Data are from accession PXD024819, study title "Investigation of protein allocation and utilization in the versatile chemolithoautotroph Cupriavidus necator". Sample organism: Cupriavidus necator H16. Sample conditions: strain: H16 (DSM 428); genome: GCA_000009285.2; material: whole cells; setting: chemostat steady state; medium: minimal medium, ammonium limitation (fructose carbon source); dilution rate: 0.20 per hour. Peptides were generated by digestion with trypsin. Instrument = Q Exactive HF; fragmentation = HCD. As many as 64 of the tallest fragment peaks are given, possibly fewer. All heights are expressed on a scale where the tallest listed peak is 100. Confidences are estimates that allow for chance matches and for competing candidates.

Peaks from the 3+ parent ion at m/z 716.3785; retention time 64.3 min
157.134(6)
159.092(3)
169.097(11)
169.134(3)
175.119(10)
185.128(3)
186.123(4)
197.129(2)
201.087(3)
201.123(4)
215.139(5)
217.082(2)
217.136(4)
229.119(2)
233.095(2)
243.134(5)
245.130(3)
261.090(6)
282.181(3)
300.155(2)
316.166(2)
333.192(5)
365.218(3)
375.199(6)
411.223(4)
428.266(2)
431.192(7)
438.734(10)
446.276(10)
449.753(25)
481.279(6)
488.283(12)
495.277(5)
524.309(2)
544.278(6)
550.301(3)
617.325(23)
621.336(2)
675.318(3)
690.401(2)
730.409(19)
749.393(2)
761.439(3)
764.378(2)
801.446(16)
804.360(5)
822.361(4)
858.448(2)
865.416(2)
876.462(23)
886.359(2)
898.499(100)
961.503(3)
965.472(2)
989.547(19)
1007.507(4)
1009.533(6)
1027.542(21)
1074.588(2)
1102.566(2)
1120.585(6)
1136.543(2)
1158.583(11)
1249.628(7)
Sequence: FGKLPFADLMEPAIEIAER (secure, 99%)
Molecular formula: C99H155N23O28S
Theoretical neutral mass: 2146.1133 Da
Error: +0.2 ppm
Explained intensity: 89%
Bonds covered: 14 of 18
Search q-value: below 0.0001
Protein match: Glutathione hydrolase proenzyme (ggt2b, Q0K812)
Position in protein: 135-153
Species: Cupriavidus necator
Measured neutral mass: 2146.114 Da
Explained peaks: int(AI-CO) = 157.134, int(PA) = 169.097, y1 = 175.119, int(AI) = 185.128, int(GK) = 186.123, int(AE) = 201.087, int(DL-CO) = 201.123, int(IE-CO) = 215.139, int(PF-CO) = 217.136, int(DL) = 229.119, int(ME-CO) = 233.095, int(IE) = 243.134, int(PF) = 245.130, int(ME) = 261.090, int(PAI) = 282.181, int(ADL) = 300.155, b3-NH3 = 316.166, b3 = 333.192, y3 = 375.199, int(EPAI) = 411.223, b4-H2O = 428.266, int(PFAD) = 431.192, b8++ = 438.734, b4 = 446.276, y8++ = 449.753, y4 = 488.283, b9++ = 495.277, int(PAIEI) = 524.309, int(PFADL) = 544.278, y5 = 617.325, int(PFADLM) = 675.318, b6 = 690.401, y6 = 730.409, b7 = 761.439, y7 = 801.446, b8-H2O = 858.448, b8 = 876.462, y8 = 898.499, b9 = 989.547, y9-H2O = 1009.533, y9 = 1027.542, b10-H2O = 1102.566, b10 = 1120.585, y10 = 1158.583, b11 = 1249.628